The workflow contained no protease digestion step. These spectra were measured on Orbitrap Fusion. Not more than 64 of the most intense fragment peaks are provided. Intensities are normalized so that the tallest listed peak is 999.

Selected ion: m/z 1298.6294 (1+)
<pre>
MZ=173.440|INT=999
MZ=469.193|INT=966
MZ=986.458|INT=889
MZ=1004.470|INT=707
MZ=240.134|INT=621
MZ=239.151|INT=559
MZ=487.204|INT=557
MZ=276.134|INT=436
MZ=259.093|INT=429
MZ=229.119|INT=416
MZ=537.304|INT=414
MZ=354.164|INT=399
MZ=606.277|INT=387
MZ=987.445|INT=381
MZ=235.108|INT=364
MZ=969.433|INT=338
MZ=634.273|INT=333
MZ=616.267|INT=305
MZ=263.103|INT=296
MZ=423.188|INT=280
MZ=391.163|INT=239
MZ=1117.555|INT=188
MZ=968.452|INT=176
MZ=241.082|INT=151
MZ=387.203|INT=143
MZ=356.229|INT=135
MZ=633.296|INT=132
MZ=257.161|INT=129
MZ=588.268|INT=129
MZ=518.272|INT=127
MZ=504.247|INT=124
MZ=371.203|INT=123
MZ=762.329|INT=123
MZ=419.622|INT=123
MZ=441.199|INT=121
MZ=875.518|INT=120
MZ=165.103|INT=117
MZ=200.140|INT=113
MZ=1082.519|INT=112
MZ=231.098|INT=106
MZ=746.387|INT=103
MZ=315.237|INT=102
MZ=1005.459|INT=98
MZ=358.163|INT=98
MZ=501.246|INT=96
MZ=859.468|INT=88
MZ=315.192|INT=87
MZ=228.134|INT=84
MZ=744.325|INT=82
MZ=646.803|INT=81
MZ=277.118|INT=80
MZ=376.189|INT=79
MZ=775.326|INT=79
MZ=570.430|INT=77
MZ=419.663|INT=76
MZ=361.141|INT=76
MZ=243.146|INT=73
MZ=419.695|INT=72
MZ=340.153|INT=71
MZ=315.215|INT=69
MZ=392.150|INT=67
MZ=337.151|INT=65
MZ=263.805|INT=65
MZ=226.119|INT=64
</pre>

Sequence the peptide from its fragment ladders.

The 1+ precursor ion, m/z 1298.6294, has neutral mass 1297.622 Da.

Reading from the N-terminal end, the b series starts at a proton (1.007):
b2 259.093: +258.086 = possibly E + E
b4 487.204: +228.111 = a mass that would fit D + L/I, or E + V, or M + P
b5 634.273: +147.069 = F
b6 762.329: +128.056 = Q
b8 1004.470: +242.141 = a mass that would fit E + L/I, or K + N
b9 1117.555: +113.085 = L/I
Remainder from the last b ion to MH+ minus water: 163.06 = Y

Putting the steps together: (258.086 Da)(228.111 Da)FQ(242.141 Da)LY. This is not a full sequence. Any L could be I.

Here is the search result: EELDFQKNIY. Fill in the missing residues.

Gap 258.086 -> EE (258.085)
Gap 228.111 -> LD (228.111)
Gap 242.141 -> KN (242.138)
Peptide mass: 1297.619 Da (calculated).

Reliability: 0.99
Matched peaks: {"537.304": "y4", "259.093": "b2", "487.204": "b4", "634.273": "b5", "762.329": "b6", "1004.470": "b8", "1117.555": "b9", "616.267": "b5-H2O", "744.325": "b6-H2O", "986.458": "b8-H2O", "987.445": "b8-NH3", "231.098": "a2", "606.277": "a5", "340.153": "int. ELD-H2O", "356.229": "int. KNI", "358.163": "int. ELD", "371.203": "int. QKN", "376.189": "int. LDF", "391.163": "int. DFQ", "504.247": "int. LDFQ", "518.272": "int. FQKN"}